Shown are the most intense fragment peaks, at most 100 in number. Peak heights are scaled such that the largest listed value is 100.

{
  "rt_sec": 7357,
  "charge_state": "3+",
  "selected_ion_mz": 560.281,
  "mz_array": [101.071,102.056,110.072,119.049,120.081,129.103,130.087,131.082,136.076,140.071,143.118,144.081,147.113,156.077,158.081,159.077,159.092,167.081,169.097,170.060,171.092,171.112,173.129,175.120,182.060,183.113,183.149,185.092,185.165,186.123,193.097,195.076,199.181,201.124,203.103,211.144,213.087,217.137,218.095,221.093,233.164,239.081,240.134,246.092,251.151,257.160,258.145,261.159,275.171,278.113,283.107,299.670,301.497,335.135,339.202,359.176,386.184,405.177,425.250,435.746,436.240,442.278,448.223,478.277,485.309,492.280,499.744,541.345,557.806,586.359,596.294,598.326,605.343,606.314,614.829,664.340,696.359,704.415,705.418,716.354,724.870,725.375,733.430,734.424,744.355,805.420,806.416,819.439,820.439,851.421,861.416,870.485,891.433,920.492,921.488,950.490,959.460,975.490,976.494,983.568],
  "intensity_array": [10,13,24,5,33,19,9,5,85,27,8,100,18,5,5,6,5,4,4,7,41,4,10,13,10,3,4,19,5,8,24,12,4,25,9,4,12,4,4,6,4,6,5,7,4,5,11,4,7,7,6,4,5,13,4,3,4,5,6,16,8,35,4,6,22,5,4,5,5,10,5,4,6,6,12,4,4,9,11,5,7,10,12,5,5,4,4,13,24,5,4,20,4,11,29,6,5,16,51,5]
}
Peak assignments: 147.113: y1 +K; 275.171: y2 +Q; 485.309: y4 +PL; 586.359: y5 +T; 733.430: y6 +F; 870.485: y7 +H; 435.746: y7^2; 983.568: y8 +I; 557.806: y9^2 +M; 614.829: y10^2 +N; 696.359: y11^2 +Y; 724.870: y12^2 +G; 129.103: y1-18; 130.087: y1-17; 257.160: y2-18; 258.145: y2-17; 606.314: y10-17^2; 716.354: y12-17^2; 213.087: b2-18; 102.056: a1; 203.103: a2; 335.135: internal GYN; 339.202: internal PLQ; 359.176: internal NMI; 386.184: internal HFT; 101.071: immonium Q; 110.072: immonium H; 120.081: immonium F; 136.076: immonium Y; 725.375: y12^2 M+1
Shortlist:
- ETGYNMIHFTPLQK: 0.99
Calculated mass: 1677.8185 Da | Intensity explained: 36% | Backbone bonds with an ion: 11 of 13 | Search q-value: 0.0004 | Residues whose order the peaks leave open: E1-T2, P11-L12

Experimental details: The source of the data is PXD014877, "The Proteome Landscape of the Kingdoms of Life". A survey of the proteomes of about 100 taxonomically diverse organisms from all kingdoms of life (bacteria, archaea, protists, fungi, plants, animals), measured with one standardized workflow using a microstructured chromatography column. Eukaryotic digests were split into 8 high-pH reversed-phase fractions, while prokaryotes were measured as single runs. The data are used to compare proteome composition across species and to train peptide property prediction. Proteins were cut into peptides with trypsin. MS instrument: Q Exactive | fragmentation: HCD.